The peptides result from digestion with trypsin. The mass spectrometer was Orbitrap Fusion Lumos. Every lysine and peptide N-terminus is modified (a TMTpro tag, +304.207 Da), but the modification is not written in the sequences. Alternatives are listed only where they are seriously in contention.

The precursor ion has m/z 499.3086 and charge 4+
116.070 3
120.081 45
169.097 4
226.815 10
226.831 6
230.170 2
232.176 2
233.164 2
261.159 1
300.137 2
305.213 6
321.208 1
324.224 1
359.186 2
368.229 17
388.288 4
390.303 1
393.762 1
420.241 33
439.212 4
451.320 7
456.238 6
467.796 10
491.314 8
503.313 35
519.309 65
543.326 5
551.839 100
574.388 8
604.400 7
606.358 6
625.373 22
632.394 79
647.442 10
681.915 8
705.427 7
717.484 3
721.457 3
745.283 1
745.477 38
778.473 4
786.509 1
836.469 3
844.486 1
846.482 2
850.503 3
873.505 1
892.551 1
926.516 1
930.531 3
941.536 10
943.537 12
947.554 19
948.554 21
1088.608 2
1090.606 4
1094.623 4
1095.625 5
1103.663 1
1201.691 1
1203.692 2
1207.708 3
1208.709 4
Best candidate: DVILFPAMRPVK, probability 0.99
Calculated mass: 1993.2044 Da; Explained intensity: 76%; Backbone bonds with an ion: 9 of 11; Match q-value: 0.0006; Observed mass: 1993.205 Da
Matched peaks:
| m/z | ion |
|---|---|
| 120.081 | F immonium |
| 169.097 | PA internal |
| 233.164 | LF-CO internal |
| 261.159 | LF internal |
| 300.137 | PAM internal |
| 305.213 | whole tag |
| 324.224 | y3²⁺ |
| 359.186 | AMR internal |
| 368.229 | y7³⁺ |
| 393.762 | y4-NH3²⁺ |
| 420.241 | b1 |
| 451.320 | y1 |
| 456.238 | PAMR internal |
| 467.796 | y5²⁺ |
| 491.314 | a2 |
| 503.313 | y6²⁺ |
| 519.309 | b2 |
| 543.326 | y7-NH3²⁺ |
| 551.839 | y7²⁺ |
| 604.400 | a3 |
| 625.373 | y8²⁺ |
| 632.394 | b3 |
| 647.442 | y3 |
| 681.915 | y9²⁺ |
| 717.484 | a4 |
| 745.477 | b4 |
| 786.509 | y4-NH3 |
| 892.551 | b5 |